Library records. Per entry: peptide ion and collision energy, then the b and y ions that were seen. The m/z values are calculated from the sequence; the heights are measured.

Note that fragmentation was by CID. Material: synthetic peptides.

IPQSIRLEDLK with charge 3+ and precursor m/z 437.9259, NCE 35
147.113  2 y1+; 211.144  2 b2+;
260.197  35 y2+; 487.287  3 y8++;
526.790  100 b9++; 551.317  19 y9++;
583.332  1 b10++; 599.843  87 y10++

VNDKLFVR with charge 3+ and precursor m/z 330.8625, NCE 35
175.119  5 y1+; 211.132  3 y3++;
214.119  5 b2+; 267.674  3 y4++;
274.187  7 y2+; 285.666  2 b5++;
359.200  1 b6++; 389.235  36 y6++;
421.256  8 y3+; 446.256  100 y7++;
457.241  1 b4+; 534.340  2 y4+

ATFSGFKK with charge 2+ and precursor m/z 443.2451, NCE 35
147.113  6 y1+; 173.092  17 b2+;
240.152  1 y4++; 275.208  3 y2+;
320.160  1 b3+; 357.203  74 y6++;
407.193  3 b4+; 407.727  52 y7++;
422.276  4 y3+; 479.298  29 y4+;
566.330  64 y5+; 611.282  4 b6+;
713.398  100 y6+; 739.377  6 b7+;
814.446  3 y7+

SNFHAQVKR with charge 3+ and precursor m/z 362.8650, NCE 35
175.119  6 y1+; 202.082  14 b2+;
265.674  1 y4++; 301.193  13 y5++;
303.214  3 y2+; 343.156  2 b6++;
349.151  4 b3+; 369.722  17 y6++;
402.282  4 y3+; 443.256  100 y7++;
456.738  2 b8++; 486.210  3 b4+;
500.278  11 y8++; 530.341  3 y4+;
601.378  4 y5+

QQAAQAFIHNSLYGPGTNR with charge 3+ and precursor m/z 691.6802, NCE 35
257.124  2 b2+; 272.646  13 y5++;
289.162  3 y2+; 301.156  6 y6++;
382.688  23 y7++; 390.210  3 y3+;
399.199  3 b4+; 439.230  2 y8++;
447.231  6 y4+; 482.746  2 y9++;
527.257  2 b5+; 544.284  58 y5+;
555.278  5 b10++; 598.294  6 b6+;
601.305  92 y6+; 608.297  27 y11++;
655.336  13 b12++; 664.839  13 y12++;
736.868  11 b13++; 738.373  27 y13++;
764.369  100 y7+; 765.378  39 b14++;
773.892  40 y14++; 837.921  27 y15++;
842.416  6 b16++; 858.447  3 b8+;
873.440  23 y16++; 877.453  15 y8+;
908.958  60 y17++; 949.961  3 b18++;
964.485  11 y9+; 1078.528  16 y10+;
1215.587  3 y11+

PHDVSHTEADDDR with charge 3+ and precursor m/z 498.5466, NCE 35
175.119  11 y1+; 235.119  26 b2+;
290.146  61 y2+; 337.156  8 b6++;
350.146  8 b3+; 387.680  13 b7++;
405.173  8 y3+; 411.167  8 y7++;
449.214  5 b4+; 452.201  16 b8++;
479.697  11 y8++; 487.720  5 b9++;
520.200  5 y4+; 523.213  5 y9++;
536.246  5 b5+; 545.233  8 b10++;
572.747  13 y10++; 591.237  16 y5+;
602.747  100 b11++; 630.260  53 y11++;
660.260  18 b12++; 673.305  5 b6+;
698.790  18 y12++; 720.279  13 y6+;
821.327  11 y7+

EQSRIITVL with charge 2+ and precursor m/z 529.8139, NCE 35
231.170  21 y2+; 258.108  2 b2+;
332.218  22 y3+; 414.732  12 b7++;
445.302  7 y4+; 464.267  100 b8++;
501.242  28 b4+; 614.326  5 b5+;
727.410  34 b6+; 801.519  9 y7+;
828.457  24 b7+; 927.526  12 b8+

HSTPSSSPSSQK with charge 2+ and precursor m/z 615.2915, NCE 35
225.098  11 b2+; 326.146  11 b3+;
360.680  11 y7++; 423.199  8 b4+;
452.722  16 y9++; 478.209  11 b10++;
542.239  5 b11++; 546.288  3 y5+;
597.263  100 b6+; 633.320  5 y6+;
720.352  13 y7+; 807.384  5 y8+;
904.437  45 y9+; 1005.485  32 y10+;
1083.470  8 b11+; 1092.517  13 y11+

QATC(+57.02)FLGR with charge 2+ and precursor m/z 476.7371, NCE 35
175.119  9 y1+; 200.103  8 b2+;
232.140  100 y2+; 246.650  2 y4++;
301.151  12 b3+; 326.665  18 y5++;
345.224  67 y3+; 377.189  41 y6++;
412.708  2 y7++; 461.181  8 b4+;
492.293  53 y4+; 608.250  52 b5+;
652.324  20 y5+; 721.334  4 b6+;
753.371  28 y6+; 778.355  2 b7+;
824.408  3 y7+